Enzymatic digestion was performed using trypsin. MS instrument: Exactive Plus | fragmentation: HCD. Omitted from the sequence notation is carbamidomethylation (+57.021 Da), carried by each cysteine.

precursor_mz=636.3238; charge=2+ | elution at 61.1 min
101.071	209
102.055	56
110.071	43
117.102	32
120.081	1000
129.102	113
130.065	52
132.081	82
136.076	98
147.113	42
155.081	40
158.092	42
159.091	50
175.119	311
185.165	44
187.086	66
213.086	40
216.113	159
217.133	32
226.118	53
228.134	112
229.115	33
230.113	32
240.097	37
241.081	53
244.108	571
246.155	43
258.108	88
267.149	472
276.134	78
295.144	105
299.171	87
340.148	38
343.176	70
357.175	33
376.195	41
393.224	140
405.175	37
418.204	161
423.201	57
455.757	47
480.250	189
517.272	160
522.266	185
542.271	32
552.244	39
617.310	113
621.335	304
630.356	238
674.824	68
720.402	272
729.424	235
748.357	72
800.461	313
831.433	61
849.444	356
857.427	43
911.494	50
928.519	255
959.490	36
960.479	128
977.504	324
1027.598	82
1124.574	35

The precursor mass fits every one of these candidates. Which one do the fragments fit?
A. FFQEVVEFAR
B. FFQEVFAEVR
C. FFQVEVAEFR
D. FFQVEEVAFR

The answer is A.

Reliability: 99%
Matched peaks: 101.07 imm. Q, 102.06 imm. E, 120.08 imm. F, 158.09 y1-NH3, 175.12 y1, 230.11 QE-CO internal, 240.10 QE-H2O internal, 246.16 y2, 258.11 QE internal, 267.15 a2, 276.13 FQ internal, 295.14 b2, 357.18 QEV internal, 376.20 y3-NH3, 393.22 y3, 405.18 FQE internal, 423.20 b3, 480.25 y8-H2O(2+), 522.27 y4, 552.24 b4, 621.34 y5, 720.40 y6, 831.43 y7-H2O, 849.44 y7, 959.49 y8-H2O, 960.48 y8-NH3, 977.50 y8, 1124.57 y9
Probably co-isolated: GWVQAVIVGADR (2+, m/z 635.85): 244.11 b2, 343.18 b3, 418.20 y4, 517.27 y5, 542.27 b5, 630.36 y6, 729.42 y7, 800.46 y8, 928.52 y9